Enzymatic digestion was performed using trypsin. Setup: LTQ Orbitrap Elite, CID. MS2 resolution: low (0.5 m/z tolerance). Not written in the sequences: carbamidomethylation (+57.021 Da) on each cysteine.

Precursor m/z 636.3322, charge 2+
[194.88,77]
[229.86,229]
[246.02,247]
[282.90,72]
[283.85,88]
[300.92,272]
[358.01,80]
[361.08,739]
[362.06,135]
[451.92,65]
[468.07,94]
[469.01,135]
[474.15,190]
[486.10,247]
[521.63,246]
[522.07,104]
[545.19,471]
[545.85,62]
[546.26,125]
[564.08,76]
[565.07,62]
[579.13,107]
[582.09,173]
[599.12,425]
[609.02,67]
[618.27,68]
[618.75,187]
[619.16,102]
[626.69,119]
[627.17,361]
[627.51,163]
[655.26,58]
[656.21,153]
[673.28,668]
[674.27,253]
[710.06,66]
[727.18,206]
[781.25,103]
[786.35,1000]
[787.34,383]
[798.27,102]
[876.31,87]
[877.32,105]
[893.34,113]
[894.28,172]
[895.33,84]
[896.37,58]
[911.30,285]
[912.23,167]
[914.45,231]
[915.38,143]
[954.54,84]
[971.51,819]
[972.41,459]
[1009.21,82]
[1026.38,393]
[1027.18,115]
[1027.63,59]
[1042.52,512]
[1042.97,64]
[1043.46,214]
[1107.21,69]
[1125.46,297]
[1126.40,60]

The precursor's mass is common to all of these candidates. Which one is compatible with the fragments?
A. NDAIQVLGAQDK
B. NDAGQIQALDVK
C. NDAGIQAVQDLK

Result: B, NDAGQIQALDVK.

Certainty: 99%
Assignments: y2 = 246.02 | y3 = 361.08 | y4 = 474.15 | y5 = 545.19 | y6 = 673.28 | y7 = 786.35 | y8 = 914.45 | y9 = 971.51 | y10 = 1042.52 | y10++ = 521.63 | y11++ = 579.13 | b2 = 229.86 | b3 = 300.92 | b4 = 358.01 | b5 = 486.10 | b6 = 599.12 | b7 = 727.18 | b8 = 798.27 | b9 = 911.30 | b10 = 1026.38 | b11 = 1125.46 | y6-H2O = 655.26 | y6-NH3 = 656.21 | b3-H2O = 282.90 | b5-H2O = 468.07 | b5-NH3 = 469.01 | b6-NH3 = 582.09 | b7-NH3 = 710.06 | b8-NH3 = 781.25 | b9-H2O = 893.34 | b9-NH3 = 894.28 | precursor-H2O++ = 627.17 | y3 13C = 362.06 | y6 13C = 674.27 | y7 13C = 787.34 | b9-NH3 13C = 895.33 | b9 13C = 912.23 | y8 13C = 915.38 | y9 13C = 972.41 | b10 13C = 1027.18 | b11 13C = 1126.40